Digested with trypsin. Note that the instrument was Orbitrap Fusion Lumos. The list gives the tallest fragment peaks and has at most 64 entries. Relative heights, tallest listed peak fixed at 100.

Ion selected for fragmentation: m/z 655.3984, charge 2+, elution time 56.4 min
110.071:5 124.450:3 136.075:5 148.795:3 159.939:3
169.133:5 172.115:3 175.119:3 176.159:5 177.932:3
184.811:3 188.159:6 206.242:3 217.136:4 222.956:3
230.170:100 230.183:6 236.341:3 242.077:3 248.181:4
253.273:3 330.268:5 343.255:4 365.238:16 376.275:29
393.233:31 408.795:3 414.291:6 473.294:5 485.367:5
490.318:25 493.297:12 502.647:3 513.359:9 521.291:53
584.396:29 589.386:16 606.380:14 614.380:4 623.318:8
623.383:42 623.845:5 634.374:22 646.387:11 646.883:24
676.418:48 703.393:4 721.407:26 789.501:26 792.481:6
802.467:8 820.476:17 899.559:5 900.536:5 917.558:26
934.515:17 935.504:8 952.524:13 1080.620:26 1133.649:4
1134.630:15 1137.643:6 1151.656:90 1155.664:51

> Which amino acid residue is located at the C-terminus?
K, lysine.

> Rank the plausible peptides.
[TMT6plex]-YQLSVNK[TMT6plex] [very strong]

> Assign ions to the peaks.
y1 = 376.275, y2 = 490.318, y3 = 589.386, y4 = 676.418, y5 = 789.501, y6 = 917.558, b1 = 393.233, b2 = 521.291, b3 = 634.374, b4 = 721.407, b5 = 820.476, b6 = 934.515, y2-NH3 = 473.294, y6-NH3 = 900.536, b4-H2O = 703.393, b5-H2O = 802.467, a1 = 365.238, a2 = 493.297, a3 = 606.380, a5 = 792.481, precursor-H2O^2 = 646.387, precursor-NH3^2 = 646.883, imm Y = 136.075, cleaved tag = 230.170

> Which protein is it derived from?
Fibrinogen beta chain (FGB, A0ABI7Z0Z5), residues 408 to 414.

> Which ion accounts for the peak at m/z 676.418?
The ion at m/z 676.418 is y4, corresponding to the last 4 residues (SVNK), charge 1+.

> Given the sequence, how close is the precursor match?
Using the theoretical m/z of 655.3976, one obtains an error of +1.2 ppm.

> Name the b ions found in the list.
b1, b2, b3, b4, b5 and b6.